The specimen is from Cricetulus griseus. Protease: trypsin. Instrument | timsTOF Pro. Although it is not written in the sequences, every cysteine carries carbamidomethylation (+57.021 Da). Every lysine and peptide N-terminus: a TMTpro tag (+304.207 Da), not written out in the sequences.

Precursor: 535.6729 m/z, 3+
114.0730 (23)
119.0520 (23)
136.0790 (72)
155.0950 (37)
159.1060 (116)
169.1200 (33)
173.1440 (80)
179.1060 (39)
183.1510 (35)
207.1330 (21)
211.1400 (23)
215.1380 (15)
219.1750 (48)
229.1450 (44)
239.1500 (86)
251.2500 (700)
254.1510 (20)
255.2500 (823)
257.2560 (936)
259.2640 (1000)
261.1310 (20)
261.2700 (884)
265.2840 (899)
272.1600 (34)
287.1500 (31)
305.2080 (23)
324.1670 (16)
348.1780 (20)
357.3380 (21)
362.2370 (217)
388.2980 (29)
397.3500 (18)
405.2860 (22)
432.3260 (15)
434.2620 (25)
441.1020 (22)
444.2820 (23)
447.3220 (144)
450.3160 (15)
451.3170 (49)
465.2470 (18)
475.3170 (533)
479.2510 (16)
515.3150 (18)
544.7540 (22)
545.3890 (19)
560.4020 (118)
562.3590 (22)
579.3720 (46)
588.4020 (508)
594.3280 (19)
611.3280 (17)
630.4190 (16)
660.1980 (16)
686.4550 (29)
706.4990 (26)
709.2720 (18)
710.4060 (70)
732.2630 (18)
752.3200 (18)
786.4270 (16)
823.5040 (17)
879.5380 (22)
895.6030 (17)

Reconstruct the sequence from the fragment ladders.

The neutral mass is 1603.997 Da for the 3+ precursor at m/z 535.6729.

y-ion series, C-terminus onward, starting at 19.018 (water plus a proton):
y1 451.3170: +432.2992 = K(+304.21)
y2 579.3720: +128.0550 = Q
y3 710.4060: +131.0340 = M
y4 823.5040: +113.0980 = L/I
From the last y ion up to MH+: 781.50 = a gap that this step does not resolve

b series (read from the N-terminus; start 1.007, a proton):
b1 362.2370: +361.2297 = G with the terminal +304.21
b2 475.3170: +113.0800 = L/I
b3 588.4020: +113.0850 = L/I
b(n) 895.6030: +307.2010 = a gap that this step does not resolve
Between the last b ion and the whole peptide (MH+ - H2O): 691.39 = a gap that this step does not resolve

Across the two ladders, b 588.4020 to the complement of y 823.5040: 194.11 = maybe P + P

Partial sequence: GLL<gap 194.11>LMQK. I and L are not distinguished.

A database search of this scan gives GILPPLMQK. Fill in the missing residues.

Gap 194.11 -> PP (194.106)
Total: 1603.998 Da calculated, 1603.997 Da from the precursor.

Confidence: almost certain, 99%
Explained peaks:
  475.3170 b2
  588.4020 b3
  362.2370 b1
  447.3220 a2
  560.4020 a3
  710.4060 y3
  451.3170 y1
  579.3720 y2
  562.3590 y2-NH3
  895.6030 b6
  823.5040 y4